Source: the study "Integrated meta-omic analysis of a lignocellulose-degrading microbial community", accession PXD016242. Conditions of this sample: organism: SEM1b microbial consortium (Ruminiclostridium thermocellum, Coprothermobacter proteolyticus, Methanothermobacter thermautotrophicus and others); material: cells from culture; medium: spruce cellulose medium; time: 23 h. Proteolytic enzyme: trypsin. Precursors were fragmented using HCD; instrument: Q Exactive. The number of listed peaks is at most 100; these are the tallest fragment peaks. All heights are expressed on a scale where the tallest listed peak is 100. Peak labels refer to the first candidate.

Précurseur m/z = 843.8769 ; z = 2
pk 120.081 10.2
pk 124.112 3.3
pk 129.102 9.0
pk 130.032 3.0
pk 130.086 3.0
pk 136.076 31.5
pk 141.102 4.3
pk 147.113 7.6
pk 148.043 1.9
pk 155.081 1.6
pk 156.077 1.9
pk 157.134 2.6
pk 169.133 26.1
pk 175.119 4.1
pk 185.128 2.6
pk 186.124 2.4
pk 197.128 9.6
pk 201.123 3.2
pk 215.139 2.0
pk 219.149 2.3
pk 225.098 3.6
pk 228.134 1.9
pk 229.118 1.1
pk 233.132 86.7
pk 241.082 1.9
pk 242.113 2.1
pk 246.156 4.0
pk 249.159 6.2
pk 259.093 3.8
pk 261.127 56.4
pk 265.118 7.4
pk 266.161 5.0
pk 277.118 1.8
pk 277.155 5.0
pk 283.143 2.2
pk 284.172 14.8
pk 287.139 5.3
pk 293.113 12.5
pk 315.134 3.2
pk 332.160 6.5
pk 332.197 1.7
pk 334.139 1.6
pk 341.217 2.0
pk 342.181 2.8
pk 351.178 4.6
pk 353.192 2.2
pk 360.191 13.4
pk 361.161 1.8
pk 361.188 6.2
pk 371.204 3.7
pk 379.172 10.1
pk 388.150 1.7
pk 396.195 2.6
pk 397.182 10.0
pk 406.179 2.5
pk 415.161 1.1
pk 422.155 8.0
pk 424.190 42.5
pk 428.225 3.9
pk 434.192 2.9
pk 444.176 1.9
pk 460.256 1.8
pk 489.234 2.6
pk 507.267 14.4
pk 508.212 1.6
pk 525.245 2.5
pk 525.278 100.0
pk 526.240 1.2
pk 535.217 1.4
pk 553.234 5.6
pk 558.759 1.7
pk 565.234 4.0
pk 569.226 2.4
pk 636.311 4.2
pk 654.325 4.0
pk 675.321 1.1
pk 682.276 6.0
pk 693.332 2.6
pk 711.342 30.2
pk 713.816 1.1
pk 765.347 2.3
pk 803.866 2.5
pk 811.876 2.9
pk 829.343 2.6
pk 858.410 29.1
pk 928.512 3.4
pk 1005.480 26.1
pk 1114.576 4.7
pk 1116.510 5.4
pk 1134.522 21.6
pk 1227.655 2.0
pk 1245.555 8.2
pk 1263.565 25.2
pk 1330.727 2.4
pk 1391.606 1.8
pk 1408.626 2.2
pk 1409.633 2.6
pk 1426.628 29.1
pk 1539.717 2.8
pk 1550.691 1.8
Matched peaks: 120.08 = Imm-F, 129.10 = y1-H2O, 130.09 = y1-NH3, 136.08 = Imm-Y, 147.11 = y1, 155.08 = int(PG), 197.13 = b2-CH4SO, 225.10 = int(SH), 233.13 = a2, 241.08 = int(EE-H2O), 242.11 = int(PGS), 249.16 = int(LY-CO), 259.09 = int(EE), 261.13 = b2, 265.12 = int(YE-CO), 266.16 = y2-H2O, 277.12 = int(EF), 277.16 = int(LY), 284.17 = y2, 293.11 = int(YE), 334.14 = int(FGE), 353.19 = y3-H2O, 360.19 = b3-CH4SO, 371.20 = y3, 379.17 = int(PGSH), 396.20 = a3, 406.18 = b3-H2O, 422.16 = int(YEE), 424.19 = b3, 428.23 = y4, 489.23 = b4-CH4SO, 507.27 = y5-H2O, 525.28 = y5, 535.22 = b4-H2O, 553.23 = b4, 558.76 = y10-H2O++, 569.23 = int(YEEF), 636.31 = y6-H2O, 654.33 = y6, 682.28 = b5, 693.33 = y7-H2O, 711.34 = y7, 713.82 = y12++, 765.35 = b6-CH4SO, 811.88 = precursor-CH4SO++, 829.34 = b6, 858.41 = y8, 1005.48 = y9, 1116.51 = y10-H2O, 1134.52 = y10, 1245.56 = y11-H2O, 1263.57 = y11, 1408.63 = y12-H2O, 1409.63 = y12-H2O isotope, 1426.63 = y12, 1539.72 = y13
Top hit: M(+15.99)LYEEFFGEPGSHK - 99%
Formula: C77H107N17O24S; Monoisotopic mass: 1685.7396 Da; Mass error: -0.2 ppm; Explained intensity: 82%; Bonds covered: 13 of 13; Protein: Hydrogenase, Fe-only (Cthe_0342, A3DCA1); Position in protein: 551-564; Organism: Acetivibrio thermocellus; Neutral mass: 1685.739 Da